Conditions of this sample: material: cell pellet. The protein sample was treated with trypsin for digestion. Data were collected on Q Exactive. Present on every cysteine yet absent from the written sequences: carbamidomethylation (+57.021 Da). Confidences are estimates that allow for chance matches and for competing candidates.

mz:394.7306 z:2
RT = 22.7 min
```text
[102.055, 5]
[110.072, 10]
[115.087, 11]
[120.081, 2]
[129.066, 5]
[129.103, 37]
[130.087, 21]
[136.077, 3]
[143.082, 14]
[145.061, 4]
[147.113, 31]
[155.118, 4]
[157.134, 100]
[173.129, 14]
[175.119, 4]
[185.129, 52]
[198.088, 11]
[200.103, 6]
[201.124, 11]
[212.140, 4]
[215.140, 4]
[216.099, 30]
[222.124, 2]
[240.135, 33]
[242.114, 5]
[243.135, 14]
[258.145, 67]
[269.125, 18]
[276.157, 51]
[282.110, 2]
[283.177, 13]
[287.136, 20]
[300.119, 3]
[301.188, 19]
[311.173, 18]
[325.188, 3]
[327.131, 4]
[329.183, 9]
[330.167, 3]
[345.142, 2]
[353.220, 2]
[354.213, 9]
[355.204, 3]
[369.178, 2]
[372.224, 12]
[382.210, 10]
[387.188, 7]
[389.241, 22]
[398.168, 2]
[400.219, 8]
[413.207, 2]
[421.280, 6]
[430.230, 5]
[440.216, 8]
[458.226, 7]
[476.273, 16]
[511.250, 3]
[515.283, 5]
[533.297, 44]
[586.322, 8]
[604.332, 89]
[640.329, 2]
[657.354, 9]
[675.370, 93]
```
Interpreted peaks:
m/z 102.055: imm E
m/z 115.087: internal AA-CO
m/z 129.066: internal AG
m/z 129.103: y1-H2O
m/z 130.087: y1-NH3
m/z 143.082: internal AA
m/z 145.061: internal GS
m/z 147.113: y1
m/z 157.134: a2
m/z 173.129: internal SL-CO
m/z 185.129: b2
m/z 198.088: internal AGS-H2O
m/z 200.103: internal AAG
m/z 201.124: internal SL
m/z 215.140: internal LE-CO
m/z 216.099: internal AGS
m/z 243.135: internal LE
m/z 258.145: y2-H2O
m/z 276.157: y2
m/z 287.136: internal AAGS
m/z 329.183: y7-H2O^2+
m/z 330.167: internal SLE
m/z 372.224: a5
m/z 382.210: b5-H2O
m/z 387.188: internal GSLE
m/z 389.241: y3
m/z 400.219: b5
m/z 476.273: y4
m/z 515.283: y5-H2O
m/z 533.297: y5
m/z 586.322: y6-H2O
m/z 604.332: y6
m/z 657.354: y7-H2O
m/z 675.370: y7
Candidate sequences:
1. IAAGSLEK, probability 0.99
Formula: C34H61N9O12; Explained intensity: 81%; Cleavages seen: 7 of 7; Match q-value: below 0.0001; Protein match: Selenide, water dikinase (selD, A0A0B7GWY0); Residues: 13-20; Precursor neutral mass: 787.447 Da; Order taken from the database: none